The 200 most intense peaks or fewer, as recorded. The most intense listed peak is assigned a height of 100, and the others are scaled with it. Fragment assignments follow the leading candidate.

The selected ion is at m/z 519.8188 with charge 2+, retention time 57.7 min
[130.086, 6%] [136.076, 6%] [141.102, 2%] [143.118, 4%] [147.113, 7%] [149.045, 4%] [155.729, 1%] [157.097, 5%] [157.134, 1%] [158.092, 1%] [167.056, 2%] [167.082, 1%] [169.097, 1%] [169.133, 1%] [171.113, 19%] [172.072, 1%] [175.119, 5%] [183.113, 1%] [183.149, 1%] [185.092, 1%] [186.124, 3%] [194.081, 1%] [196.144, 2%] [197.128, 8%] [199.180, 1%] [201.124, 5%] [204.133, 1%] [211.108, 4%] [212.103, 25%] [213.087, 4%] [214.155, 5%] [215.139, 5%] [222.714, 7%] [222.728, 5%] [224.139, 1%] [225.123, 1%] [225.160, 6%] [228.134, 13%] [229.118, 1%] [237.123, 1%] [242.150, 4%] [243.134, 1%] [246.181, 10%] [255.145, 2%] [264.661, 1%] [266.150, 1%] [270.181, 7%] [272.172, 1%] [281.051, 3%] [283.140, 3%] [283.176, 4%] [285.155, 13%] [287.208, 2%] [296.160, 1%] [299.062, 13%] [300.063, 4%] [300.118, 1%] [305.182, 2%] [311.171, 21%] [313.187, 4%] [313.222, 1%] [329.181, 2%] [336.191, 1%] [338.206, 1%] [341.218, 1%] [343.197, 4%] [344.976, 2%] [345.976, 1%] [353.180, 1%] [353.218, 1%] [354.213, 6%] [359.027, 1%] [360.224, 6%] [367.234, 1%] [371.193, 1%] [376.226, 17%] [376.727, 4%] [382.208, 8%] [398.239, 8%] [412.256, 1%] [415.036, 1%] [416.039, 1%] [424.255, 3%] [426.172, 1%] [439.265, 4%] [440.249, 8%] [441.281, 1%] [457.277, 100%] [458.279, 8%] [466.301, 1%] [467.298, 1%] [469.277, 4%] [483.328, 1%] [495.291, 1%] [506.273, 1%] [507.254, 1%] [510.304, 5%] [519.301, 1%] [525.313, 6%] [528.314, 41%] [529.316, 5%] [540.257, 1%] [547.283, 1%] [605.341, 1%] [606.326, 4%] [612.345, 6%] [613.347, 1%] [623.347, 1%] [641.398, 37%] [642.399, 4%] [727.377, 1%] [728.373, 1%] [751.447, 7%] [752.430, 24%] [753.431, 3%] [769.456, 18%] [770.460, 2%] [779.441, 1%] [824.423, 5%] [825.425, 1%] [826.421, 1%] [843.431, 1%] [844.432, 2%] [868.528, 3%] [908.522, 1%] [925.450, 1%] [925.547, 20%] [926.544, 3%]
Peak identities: y1 = 147.113, y2 = 246.181, y3 = 360.224, y4 = 457.277, y5 = 528.314, y5²⁺ = 264.661, y6 = 641.398, y7 = 769.456, y8 = 868.528, y9 = 925.547, b2 = 171.113, b3 = 270.181, b4 = 398.239, y1-NH3 = 130.086, y3-NH3 = 343.197, y4-H2O = 439.265, y4-NH3 = 440.249, y7-NH3 = 752.430, y9-NH3 = 908.522, a2 = 143.118, internal AP-CO = 141.102, internal GV = 157.097, internal AP = 169.097, internal PN = 212.103, internal QL-CO = 214.155, internal VQ = 228.134, internal QL = 242.150, internal APN = 283.140, internal GVQ = 285.155, internal PNV = 311.171, internal QLA = 313.187, internal VQL = 341.218, internal APNV = 382.208, internal VQLA = 412.256, y4 M+1 = 458.279, y5 M+1 = 529.316, y6 M+1 = 642.399, y7-NH3 M+1 = 753.431, y7 M+1 = 770.460, y9 M+1 = 926.544
Rank 1: IGVQLAPNVK [99%]
Chemical formula: C47H83N13O13; Monoisotopic mass: 1037.6233 Da; Precursor error: -0.3 ppm; Share of listed intensity explained: 67%; From protein: Zinc metalloprotease slr1821 family (KK1_030053, A0A151S0E1); Protein positions: 262-271; Neutral mass: 1037.623 Da

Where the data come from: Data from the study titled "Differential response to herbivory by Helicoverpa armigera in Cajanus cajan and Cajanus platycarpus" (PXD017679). Derived from Cajanus cajan. Recorded for this sample: material: leaf. The digesting enzyme was trypsin. The mass spectrometer was Q Exactive HF.